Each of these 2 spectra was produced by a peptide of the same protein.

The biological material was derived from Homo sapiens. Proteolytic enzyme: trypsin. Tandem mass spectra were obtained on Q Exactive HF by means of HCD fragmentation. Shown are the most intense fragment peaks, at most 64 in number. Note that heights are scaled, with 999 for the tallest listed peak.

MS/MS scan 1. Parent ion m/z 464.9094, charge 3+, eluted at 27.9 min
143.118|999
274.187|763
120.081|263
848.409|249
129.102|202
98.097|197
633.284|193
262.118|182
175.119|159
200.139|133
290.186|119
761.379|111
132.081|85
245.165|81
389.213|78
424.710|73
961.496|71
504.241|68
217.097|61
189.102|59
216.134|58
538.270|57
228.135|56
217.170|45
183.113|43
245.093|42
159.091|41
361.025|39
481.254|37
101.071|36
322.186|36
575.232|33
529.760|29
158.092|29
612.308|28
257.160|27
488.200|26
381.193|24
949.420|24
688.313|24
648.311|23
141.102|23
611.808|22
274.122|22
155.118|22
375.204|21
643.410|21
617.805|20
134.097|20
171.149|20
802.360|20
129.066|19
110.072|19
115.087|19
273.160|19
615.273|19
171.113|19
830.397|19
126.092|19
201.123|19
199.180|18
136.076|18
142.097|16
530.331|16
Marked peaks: 143.118 is a1 | 274.187 is y2 | 120.081 is F immonium | 848.409 is y7 | 633.284 is y5 | 262.118 is int(FN) | 175.119 is y1 | 200.139 is int(NL-CO) | 290.186 is a2 | 761.379 is y6 | 389.213 is y3 | 424.710 is y7 2+ | 961.496 is y8 | 504.241 is y4 | 216.134 is int(SK) | 538.270 is y9 2+ | 228.135 is int(NL) | 183.113 is int(LS-H2O) | 481.254 is y8 2+ | 529.760 is y9-NH3 2+ | 158.092 is y1-NH3 | 612.308 is y10 2+ 13C | 257.160 is y2-NH3 | 488.200 is int(KEDD) | 381.193 is y6 2+ | 611.808 is y10 2+ | 375.204 is int(FNL) | 615.273 is y5-H2O | 171.113 is b1 | 830.397 is y7-H2O | 201.123 is int(LS)
Top hit: (cam)-LFNLSKEDDVR - 90%

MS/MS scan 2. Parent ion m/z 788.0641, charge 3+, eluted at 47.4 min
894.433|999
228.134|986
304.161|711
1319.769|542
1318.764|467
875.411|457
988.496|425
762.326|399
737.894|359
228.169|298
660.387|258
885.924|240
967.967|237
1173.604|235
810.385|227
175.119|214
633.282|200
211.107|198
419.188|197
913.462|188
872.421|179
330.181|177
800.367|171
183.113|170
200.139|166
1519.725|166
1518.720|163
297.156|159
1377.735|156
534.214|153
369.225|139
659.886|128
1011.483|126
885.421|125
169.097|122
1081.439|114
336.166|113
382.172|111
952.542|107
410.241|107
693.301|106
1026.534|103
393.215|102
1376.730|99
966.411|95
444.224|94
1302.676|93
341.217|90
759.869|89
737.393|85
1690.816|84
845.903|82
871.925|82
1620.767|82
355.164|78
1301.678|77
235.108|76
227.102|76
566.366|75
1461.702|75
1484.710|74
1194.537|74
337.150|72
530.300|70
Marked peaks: 894.433 is y15 2+ | 228.134 is b2 | 304.161 is y2 | 875.411 is y7 | 988.496 is y8 | 762.326 is y6 | 885.924 is y15-NH3 2+ | 967.967 is y16 2+ | 1173.604 is y9 | 810.385 is y13 2+ | 175.119 is y1 | 633.282 is y5 | 211.107 is b2-NH3 | 419.188 is y3 | 200.139 is a2 | 1519.725 is y12 13C | 1518.720 is y12 | 534.214 is y4 | 1011.483 is y17 2+ | 885.421 is y15-H2O 2+ | 169.097 is int(PA) | 410.241 is b4-H2O | 1302.676 is y10 13C | 341.217 is b3 | 759.869 is y12 2+ | 1690.816 is y14 | 845.903 is y14 2+ | 1301.678 is y10 | 235.108 is int(SF) | 1461.702 is y11
Top hit: LNISFPATGC(cam)QK(cam)LIEVDDER - 90%

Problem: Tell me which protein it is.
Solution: Small ribosomal subunit protein eS6 (RPS6, P62753).

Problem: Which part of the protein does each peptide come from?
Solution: LNISFPATGCQKLIEVDDER (3-22), LFNLSKEDDVR (144-154).

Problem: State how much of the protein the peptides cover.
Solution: 31 of the 249 residues, or 12%.